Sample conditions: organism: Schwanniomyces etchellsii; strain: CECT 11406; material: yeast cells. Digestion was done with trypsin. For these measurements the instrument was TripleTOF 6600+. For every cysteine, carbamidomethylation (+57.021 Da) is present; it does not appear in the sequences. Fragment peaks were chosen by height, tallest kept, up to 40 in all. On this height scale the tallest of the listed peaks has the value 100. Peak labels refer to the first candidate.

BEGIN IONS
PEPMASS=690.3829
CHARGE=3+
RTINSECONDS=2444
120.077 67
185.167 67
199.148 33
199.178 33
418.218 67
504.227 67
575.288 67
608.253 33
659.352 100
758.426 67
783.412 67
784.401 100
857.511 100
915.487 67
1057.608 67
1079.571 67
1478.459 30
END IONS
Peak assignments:
y3	418.218
y5	659.352
y6	758.426
y7	857.511
y9	1057.608
b9	915.487
Call: IGTNDLSTLPSLVVQLGWR
Confidence in the match: probable
Mods: none
Matched intensity: 43%
Backbone bonds with an ion: 6 of 18
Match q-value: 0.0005
Precursor neutral mass: 2068.127 Da
Residues whose order the peaks leave open: I1-L9, S11-L12, Q15-L16, G17-R19